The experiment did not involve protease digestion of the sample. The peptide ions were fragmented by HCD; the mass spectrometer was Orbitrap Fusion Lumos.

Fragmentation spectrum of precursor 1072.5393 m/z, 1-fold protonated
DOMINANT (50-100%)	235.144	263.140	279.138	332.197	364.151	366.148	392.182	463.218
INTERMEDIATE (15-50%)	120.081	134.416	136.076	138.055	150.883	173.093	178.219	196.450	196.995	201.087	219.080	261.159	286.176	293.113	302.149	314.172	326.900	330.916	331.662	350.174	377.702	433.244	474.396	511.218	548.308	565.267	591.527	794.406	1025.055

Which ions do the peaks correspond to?
279.138 [y2 +M[Oxidation]L], 350.174 [y3 +A], 263.140 [b2 +VY], 392.182 [b3 +E], 463.218 [b4 +A], 794.406 [b7 +IFA], 286.176 [y3-CH4SO], 433.244 [y4-CH4SO], 235.144 [a2], 314.172 [EAI internal], 332.197 [AIF internal], 364.151 [YEA internal], 366.148 [FAM[Oxidation] internal], 120.081 [imm. F], 136.076 [imm. Y]

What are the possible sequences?
VYEAIFAM[Oxidation]L
Certainty: 99%

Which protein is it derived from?
Peroxisome proliferator-activated receptor alpha (PPARA, Q07869), residues 313 to 321.

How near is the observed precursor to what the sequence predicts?
With a calculated m/z of 1072.5383, the error comes to +0.9 ppm.

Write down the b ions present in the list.
b2, b3, b4 and b7.